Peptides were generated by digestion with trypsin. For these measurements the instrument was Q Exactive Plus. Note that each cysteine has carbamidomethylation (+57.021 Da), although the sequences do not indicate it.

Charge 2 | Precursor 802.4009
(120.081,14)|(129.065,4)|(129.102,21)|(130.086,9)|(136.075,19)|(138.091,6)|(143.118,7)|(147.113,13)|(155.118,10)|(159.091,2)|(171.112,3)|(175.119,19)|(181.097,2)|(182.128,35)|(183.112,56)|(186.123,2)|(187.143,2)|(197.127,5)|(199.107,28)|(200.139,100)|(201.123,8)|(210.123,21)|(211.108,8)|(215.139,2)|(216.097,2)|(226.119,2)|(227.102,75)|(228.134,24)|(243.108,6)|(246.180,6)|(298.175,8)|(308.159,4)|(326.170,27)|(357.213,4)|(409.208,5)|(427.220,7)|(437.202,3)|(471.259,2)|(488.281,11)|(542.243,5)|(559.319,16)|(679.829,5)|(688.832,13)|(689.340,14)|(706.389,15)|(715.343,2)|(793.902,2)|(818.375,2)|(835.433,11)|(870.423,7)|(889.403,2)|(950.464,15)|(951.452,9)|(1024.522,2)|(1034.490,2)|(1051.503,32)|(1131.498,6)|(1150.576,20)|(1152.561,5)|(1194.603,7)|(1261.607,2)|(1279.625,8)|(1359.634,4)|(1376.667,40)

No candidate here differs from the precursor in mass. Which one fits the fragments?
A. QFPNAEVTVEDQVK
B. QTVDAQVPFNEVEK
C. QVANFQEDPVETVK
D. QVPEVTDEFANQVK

The answer is D.

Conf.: 0.99
Fragment matches: 147.113 y1, 246.180 y2, 488.281 y4, 559.319 y5, 706.389 y6, 835.433 y7, 950.464 y8, 1051.503 y9, 1150.576 y10, 1279.625 y11, 1376.667 y12, 688.832 y12(2+), 228.134 b2, 129.102 y1-H2O, 130.086 y1-NH3, 357.213 y3-NH3, 471.259 y4-NH3, 409.208 y7-H2O(2+), 1034.490 y9-NH3, 1261.607 y11-H2O, 1359.634 y12-NH3, 679.829 y12-H2O(2+), 210.123 b2-H2O, 211.108 b2-NH3, 308.159 b3-NH3, 437.202 b4-NH3, 200.139 a2, 183.112 VT-H2O internal, 197.127 VP internal, 199.107 PE-CO internal, 201.123 VT internal, 227.102 PE internal, 243.108 NQ internal, 326.170 VPE internal, 427.220 PEVT internal, 542.243 PEVTD internal, 120.081 immonium F, 689.340 y12(2+) 13C